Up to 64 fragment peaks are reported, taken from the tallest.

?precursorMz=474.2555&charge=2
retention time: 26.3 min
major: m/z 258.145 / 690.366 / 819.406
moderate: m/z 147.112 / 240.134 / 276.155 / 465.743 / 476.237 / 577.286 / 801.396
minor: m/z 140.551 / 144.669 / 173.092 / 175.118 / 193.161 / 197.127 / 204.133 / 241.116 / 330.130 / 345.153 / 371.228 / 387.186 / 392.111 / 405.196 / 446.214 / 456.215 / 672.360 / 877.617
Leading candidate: KELTAEEK (prob. 99%)
Elemental formula: C40H70N10O16 | Share of listed intensity explained: 87% | Bonds covered: 7 of 7 | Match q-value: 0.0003 | Precursor neutral mass: 946.496 Da
Identified fragments:
147.112  y1
276.155  y2
405.196  y3
476.237  y4
577.286  y5
690.366  y6
819.406  y7
258.145  b2
371.228  b3
672.360  b6
801.396  b7
387.186  y3-H2O
240.134  b2-H2O
241.116  b2-NH3
465.743  precursor-NH3^2
173.092  TA internal
330.130  AEE internal

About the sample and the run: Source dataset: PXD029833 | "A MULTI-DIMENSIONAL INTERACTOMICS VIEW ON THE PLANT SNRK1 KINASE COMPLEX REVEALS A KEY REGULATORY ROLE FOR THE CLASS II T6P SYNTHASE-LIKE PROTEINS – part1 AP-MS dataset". Sampled organism(s): Arabidopsis thaliana. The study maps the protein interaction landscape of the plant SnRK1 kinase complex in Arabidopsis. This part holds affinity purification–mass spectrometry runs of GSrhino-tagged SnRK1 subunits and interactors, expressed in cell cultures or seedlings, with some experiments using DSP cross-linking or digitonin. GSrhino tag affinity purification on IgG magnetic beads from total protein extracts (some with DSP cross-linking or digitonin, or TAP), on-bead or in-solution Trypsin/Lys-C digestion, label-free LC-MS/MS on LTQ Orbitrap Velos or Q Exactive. Digestion of the proteins employed trypsin.